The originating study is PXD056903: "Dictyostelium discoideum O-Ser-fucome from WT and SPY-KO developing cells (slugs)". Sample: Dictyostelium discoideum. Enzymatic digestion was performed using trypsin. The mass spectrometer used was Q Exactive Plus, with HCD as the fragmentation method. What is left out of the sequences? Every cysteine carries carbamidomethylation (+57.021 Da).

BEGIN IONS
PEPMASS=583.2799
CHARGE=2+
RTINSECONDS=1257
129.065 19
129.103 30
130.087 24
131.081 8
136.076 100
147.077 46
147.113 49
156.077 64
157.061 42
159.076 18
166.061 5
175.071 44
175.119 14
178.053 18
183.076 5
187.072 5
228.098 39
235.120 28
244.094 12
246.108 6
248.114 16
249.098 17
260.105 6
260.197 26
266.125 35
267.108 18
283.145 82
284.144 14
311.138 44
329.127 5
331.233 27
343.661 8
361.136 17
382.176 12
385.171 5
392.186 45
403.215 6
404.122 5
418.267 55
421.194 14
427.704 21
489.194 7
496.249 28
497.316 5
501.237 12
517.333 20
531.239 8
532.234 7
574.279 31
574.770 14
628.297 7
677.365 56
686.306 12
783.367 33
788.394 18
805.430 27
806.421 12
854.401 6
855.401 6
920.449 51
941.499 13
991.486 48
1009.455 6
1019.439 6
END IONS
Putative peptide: SSADQCVSALK (prob. 99%)
Modifications: only the fixed ones
Monoisotopic mass: 1164.5445 Da
Mass error: +0.7 ppm
Explained intensity: 52%
Bond coverage: 9 of 10
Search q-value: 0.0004
From protein: CUE domain-containing protein (DDB_G0283007, Q54RN9)
Taxon: Dictyostelium discoideum
Order not shown by the fragments: none
Fragment matches:
147.113	y1
260.197	y2
331.233	y3
418.267	y4
517.333	y5
677.365	y6
805.430	y7
403.215	y7^2+
920.449	y8
991.486	y9
496.249	y9^2+
175.071	b2
246.108	b3
361.136	b4
489.194	b5
1019.439	b10
129.103	y1-18
130.087	y1-17
788.394	y7-17
157.061	b2-18
228.098	b3-18
147.077	a2
574.279	prec-18^2+
574.770	prec-17^2+
131.081	int. SA-28
159.076	int. SA
187.072	int. AD
244.094	int. DQ
260.105	int. CV
404.122	int. DQC